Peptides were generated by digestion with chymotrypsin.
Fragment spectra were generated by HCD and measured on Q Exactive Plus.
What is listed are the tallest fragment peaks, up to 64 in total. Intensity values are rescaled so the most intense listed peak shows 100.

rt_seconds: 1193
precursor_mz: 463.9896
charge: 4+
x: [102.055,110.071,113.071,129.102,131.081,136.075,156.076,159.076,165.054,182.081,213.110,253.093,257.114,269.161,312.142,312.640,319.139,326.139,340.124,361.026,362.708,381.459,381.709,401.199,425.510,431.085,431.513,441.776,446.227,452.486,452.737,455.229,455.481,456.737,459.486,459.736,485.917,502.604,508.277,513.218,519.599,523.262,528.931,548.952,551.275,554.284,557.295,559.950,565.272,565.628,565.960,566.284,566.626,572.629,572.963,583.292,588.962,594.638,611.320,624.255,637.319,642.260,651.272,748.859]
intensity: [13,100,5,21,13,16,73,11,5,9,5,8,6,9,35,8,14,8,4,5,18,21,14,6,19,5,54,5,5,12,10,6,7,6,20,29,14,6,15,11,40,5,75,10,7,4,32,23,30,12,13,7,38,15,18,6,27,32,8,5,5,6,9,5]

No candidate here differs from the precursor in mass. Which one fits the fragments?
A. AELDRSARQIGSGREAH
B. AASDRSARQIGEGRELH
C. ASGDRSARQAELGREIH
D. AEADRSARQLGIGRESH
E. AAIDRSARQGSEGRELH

Best fit: C

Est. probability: 0.99
Annotation:
ion	m/z
y(1)	156.08
y(2)	269.16
y(5)	611.32
y(6)^2	362.71
y(13)^3	508.28
y(15)^3	565.63
y(16)^3	594.64
y(16)^4	446.23
b(2)	159.08
b(8)^2	401.20
b(11)^2	565.27
b(14)^3	485.92
b(15)^3	528.93
b(16)^3	566.63
a(2)	131.08
precursor-H2O^4	459.49
precursor-NH3^4	459.74
immonium E	102.06
immonium H	110.07
y(15)^3 iso1	565.96